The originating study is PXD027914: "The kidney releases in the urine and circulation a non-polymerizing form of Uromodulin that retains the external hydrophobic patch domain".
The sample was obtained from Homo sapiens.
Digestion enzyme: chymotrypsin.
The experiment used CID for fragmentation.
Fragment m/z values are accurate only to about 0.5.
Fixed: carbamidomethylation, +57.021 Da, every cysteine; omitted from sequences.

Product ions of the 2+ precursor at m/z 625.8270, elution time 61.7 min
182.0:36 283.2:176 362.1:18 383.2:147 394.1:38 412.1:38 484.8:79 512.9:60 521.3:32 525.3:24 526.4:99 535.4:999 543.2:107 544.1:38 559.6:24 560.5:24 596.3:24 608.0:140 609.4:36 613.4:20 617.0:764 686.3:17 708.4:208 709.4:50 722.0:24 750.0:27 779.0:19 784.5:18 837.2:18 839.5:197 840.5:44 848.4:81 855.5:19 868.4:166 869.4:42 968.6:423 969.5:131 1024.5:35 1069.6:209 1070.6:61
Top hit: ILRPEVMETY
Conf.: 0.99
Calculated monoisotopic mass: 1249.6377 Da; Error: +1.4 ppm; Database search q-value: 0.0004; Source protein: Mannosyl-oligosaccharide 1,2-alpha-mannosidase IA (MAN1A1, P33908); Residues: 543-552; Precursor neutral mass: 1249.639 Da; Order taken from the database: P4-E5
Annotated peaks:
* 182.0 = y1
* 283.2 = y2
* 383.2 = b3
* 394.1 = y3-H2O
* 412.1 = y3
* 484.8 = b8²⁺
* 512.9 = y8²⁺
* 525.3 = y4-H2O
* 526.4 = b9-H2O²⁺
* 535.4 = b9²⁺
* 543.2 = y4
* 544.1 = y4 13C
* 609.4 = b5
* 617.0 = p-H2O²⁺
* 708.4 = b6
* 709.4 = b6 13C
* 839.5 = b7
* 840.5 = b7 13C
* 868.4 = y7
* 869.4 = y7 13C
* 968.6 = b8
* 969.5 = b8 13C
* 1024.5 = y8
* 1069.6 = b9
* 1070.6 = b9 13C